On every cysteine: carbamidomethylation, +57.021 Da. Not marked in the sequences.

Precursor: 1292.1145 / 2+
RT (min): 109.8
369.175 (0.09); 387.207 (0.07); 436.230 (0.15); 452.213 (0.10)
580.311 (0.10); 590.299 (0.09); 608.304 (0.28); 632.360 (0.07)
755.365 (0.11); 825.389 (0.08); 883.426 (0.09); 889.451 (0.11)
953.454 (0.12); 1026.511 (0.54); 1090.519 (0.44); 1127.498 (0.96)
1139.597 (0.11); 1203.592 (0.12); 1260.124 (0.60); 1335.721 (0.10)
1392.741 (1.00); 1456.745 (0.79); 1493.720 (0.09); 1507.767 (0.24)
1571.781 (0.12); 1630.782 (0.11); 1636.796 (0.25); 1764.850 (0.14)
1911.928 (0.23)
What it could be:
- (pyro)-QKPDGVFQEDGPVIHQEM(ox)IGGFR, probability 99%
Precursor error: -3.1 ppm | Intensity explained: 96% | Backbone bonds with an ion: 11 of 22 | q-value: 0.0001 | Neutral mass: 2582.214 Da | Residues the ladder does not order: Q1-D4, G5-V6, G11-V13, E17-I19, G20-R23
Explained peaks: 1392.741 is y13-64 | 1127.498 is b10 | 1456.745 is y13 | 1260.124 is precursor-64^2+ | 1026.511 is y9-64 | 1090.519 is y9 | 608.304 is b6 | 1636.796 is y15-64 | 1507.767 is y14-64 | 1911.928 is y17-64 | 436.230 is y4 | 1571.781 is y14 | 1203.592 is y10 | 953.454 is y8 | 889.451 is y8-64 | 755.365 is b7 | 1630.782 is b15 | 1139.597 is y10-64 | 452.213 is b4 | 580.311 is a6 | 1335.721 is y12-64 | 369.175 is PDGV internal | 1493.720 is b14 | 883.426 is b8 | 590.299 is b6-18 | 825.389 is y7

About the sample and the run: Proteins were proteolysed with trypsin. The peptides were measured on Q Exactive Plus.